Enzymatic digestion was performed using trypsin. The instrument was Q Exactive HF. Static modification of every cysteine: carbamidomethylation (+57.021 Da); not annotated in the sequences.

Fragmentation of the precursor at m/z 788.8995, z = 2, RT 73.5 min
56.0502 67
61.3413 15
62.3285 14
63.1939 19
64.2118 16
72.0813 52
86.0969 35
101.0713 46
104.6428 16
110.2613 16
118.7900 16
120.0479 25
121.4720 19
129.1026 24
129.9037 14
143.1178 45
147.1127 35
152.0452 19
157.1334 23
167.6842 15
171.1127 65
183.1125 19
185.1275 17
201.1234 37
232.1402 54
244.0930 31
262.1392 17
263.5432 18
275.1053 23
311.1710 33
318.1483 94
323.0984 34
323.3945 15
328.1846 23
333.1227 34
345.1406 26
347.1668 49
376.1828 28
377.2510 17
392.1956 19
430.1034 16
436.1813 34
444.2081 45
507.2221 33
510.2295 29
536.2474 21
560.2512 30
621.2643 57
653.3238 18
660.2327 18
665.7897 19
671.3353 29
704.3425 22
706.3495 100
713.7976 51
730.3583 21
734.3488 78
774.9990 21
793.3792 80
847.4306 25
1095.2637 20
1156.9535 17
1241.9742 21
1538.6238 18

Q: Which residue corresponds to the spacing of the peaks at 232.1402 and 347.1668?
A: The interval measures 115.0266 and matches aspartate (D), residue mass 115.0269.

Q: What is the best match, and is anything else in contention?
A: VTQDLNISPVYDGR
Match confidence: 99%

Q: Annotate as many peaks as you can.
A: {"232.14": "y2 +GR", "347.17": "y3 +D", "510.23": "y4 +Y", "706.35": "y6 +PV", "793.38": "y7 +S", "201.12": "b2 +VT", "444.21": "b4 +QD", "671.34": "b6 +LN", "730.36": "y13-H2O²⁺", "183.11": "b2-H2O", "311.17": "b3-H2O", "653.32": "b6-H2O", "345.14": "internal TQD", "72.08": "Imm-V", "86.10": "Imm-L/I", "101.07": "Imm-Q"}

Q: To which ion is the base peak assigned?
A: At m/z 706.3495 the ion is y6, which denotes the last 6 residues (PVYDGR), charge 1+.

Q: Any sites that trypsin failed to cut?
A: There are none.

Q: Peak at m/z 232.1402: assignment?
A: The signal at m/z 232.1402 is annotated y2: the last 2 residues (GR), charge 1+.